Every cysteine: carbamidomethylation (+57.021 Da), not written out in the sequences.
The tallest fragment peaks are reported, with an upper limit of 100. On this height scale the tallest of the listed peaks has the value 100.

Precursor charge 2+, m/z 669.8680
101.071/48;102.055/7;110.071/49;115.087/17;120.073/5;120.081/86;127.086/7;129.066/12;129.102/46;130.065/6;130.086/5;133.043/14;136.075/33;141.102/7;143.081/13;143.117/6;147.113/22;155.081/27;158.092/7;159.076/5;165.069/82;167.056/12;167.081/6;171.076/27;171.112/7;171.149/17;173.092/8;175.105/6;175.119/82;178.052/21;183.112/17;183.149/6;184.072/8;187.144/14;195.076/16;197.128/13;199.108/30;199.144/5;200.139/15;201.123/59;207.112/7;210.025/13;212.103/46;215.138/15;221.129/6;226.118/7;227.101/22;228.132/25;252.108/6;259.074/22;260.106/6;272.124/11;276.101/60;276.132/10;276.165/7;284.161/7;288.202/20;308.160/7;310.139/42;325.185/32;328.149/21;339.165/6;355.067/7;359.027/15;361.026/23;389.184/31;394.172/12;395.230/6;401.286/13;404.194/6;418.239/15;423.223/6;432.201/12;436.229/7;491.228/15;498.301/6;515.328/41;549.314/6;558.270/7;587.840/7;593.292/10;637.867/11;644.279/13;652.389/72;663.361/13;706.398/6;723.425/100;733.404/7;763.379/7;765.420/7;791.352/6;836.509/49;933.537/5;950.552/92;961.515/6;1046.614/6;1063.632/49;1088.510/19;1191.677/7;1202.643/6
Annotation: 175.119 is y1, 288.202 is y2, 401.286 is y3, 515.328 is y4, 652.389 is y5, 723.425 is y6, 836.509 is y7, 950.552 is y8, 1063.632 is y9, 276.101 is b2, 389.184 is b3, 158.092 is y1-NH3, 498.301 is y4-NH3, 706.398 is y6-NH3, 1046.614 is y9-NH3, 587.840 is y10-NH3 2+, 212.103 is b2-CH4SO, 259.074 is b2-NH3, 325.185 is b3-CH4SO, 404.194 is b7-NH3 2+, 637.867 is prec-CH4SO 2+, 436.229 is internal NLAH, 101.071 is immonium Q, 110.071 is immonium H
Assignment: M(+15.99)QLNLAHNILR - very high
Molecular formula: C57H99N19O16S
Monoisotopic mass: 1337.7238 Da
Precursor error: -1.7 ppm
Intensity explained: 43%

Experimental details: In terms of species, the sample is from Homo sapiens. Conditions of this sample: material: cartilage tissue; clinical group: osteoarthritis; extract: tryptic peptide digest. Proteins were cut into peptides with trypsin. Recorded with HCD fragmentation (instrument: Q Exactive).